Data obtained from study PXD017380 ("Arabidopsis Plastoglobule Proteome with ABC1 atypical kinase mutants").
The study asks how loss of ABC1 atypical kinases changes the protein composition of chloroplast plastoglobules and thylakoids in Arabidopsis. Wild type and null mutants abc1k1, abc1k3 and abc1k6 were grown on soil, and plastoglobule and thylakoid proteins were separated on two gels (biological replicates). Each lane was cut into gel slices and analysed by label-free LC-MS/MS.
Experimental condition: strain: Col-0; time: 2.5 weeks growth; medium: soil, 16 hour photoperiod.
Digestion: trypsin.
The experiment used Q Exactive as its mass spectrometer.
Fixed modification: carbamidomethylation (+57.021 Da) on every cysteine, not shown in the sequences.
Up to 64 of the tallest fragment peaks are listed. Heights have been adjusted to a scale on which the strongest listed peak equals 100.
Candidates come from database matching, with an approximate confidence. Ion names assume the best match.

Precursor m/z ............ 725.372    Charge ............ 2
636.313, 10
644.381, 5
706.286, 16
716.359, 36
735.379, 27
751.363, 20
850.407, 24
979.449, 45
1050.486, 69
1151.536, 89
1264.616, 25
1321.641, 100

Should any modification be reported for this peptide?
No, nothing to report.

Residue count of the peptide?
Number of residues: 13.

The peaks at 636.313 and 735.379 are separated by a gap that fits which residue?
The difference is 99.066, which corresponds to valine (V), residue mass 99.068.

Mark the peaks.
1321.641 is y(12)+; 1151.536 is y(10)+; 1050.486 is y(9)+; 979.449 is y(8)+; 716.359 is precursor-H2O++; 735.379 is y(6)+; 1264.616 is y(11)+; 850.407 is y(7)+; 636.313 is y(5)+

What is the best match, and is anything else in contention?
KGLTAEDVNEAFR, probability 0.99

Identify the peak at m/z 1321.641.
What appears at m/z 1321.641 is y(12)+, namely the last 12 residues (GLTAEDVNEAFR), charge 1+.